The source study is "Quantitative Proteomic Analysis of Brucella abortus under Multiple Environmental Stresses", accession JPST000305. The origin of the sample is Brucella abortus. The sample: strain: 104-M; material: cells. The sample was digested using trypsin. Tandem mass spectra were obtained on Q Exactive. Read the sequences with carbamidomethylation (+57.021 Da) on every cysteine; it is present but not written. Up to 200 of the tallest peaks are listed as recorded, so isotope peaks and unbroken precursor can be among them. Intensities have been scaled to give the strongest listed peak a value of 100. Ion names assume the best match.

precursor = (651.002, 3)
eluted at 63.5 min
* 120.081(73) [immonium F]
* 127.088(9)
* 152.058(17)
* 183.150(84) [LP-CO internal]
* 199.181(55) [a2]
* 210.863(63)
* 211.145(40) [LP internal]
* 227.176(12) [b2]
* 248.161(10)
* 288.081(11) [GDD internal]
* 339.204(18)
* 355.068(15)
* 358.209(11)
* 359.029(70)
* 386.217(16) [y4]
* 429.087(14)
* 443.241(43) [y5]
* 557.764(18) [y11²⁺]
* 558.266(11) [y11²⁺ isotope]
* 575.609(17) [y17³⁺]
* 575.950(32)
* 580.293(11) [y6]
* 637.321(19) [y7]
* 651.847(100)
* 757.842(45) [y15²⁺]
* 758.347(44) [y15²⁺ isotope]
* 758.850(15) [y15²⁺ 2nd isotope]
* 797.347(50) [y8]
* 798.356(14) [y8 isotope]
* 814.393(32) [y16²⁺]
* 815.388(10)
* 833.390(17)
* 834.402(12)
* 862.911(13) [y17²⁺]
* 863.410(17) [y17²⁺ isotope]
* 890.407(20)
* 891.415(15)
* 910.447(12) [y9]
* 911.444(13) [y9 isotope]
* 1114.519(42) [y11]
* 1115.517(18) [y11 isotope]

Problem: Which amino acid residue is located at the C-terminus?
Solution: R (arginine).

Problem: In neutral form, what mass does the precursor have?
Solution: 1949.984 Da [(m/z − 1.00728) × 3].

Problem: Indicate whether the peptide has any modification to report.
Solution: No.

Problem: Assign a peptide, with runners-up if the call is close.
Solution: LLPLGDDIGFICGHGPGGR (prob. 99%)